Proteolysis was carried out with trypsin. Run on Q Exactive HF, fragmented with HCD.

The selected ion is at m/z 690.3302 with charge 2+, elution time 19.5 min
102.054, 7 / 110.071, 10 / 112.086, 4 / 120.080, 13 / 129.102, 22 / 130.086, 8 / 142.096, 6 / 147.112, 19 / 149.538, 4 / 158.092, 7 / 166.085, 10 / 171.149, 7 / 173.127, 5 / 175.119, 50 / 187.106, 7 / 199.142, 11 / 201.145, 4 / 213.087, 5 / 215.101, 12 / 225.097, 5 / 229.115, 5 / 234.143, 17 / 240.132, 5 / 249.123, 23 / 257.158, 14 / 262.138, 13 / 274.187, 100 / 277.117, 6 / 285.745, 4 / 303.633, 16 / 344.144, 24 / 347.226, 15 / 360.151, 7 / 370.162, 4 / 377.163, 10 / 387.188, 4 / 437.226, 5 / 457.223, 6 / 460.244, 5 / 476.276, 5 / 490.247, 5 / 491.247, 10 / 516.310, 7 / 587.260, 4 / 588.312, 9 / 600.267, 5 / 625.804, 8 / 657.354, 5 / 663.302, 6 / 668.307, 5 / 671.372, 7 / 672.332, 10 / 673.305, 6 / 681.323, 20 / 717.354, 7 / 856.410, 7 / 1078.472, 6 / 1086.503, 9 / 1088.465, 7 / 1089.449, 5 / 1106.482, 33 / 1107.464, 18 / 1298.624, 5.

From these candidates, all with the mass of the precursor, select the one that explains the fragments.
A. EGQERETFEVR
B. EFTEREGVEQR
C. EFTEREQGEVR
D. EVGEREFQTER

Option: C; peptide: EFTEREQGEVR.

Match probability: 99%
Ion assignments: y1 at 175.12, y2 at 274.19, y4 at 460.24, y5 at 588.31, y6 at 717.35, y7++ at 437.23, y10++ at 625.80, b2 at 277.12, b5 at 663.30, b9 at 1106.48, y1-NH3 at 158.09, y2-NH3 at 257.16, y9-NH3 at 1086.50, b3-H2O at 360.15, b9-H2O at 1088.47, b9-NH3 at 1089.45, a1 at 102.05, a2 at 249.12, a9 at 1078.47, prec-H2O++ at 681.32, EV internal at 229.12, R-NH3 immonium at 112.09, F immonium at 120.08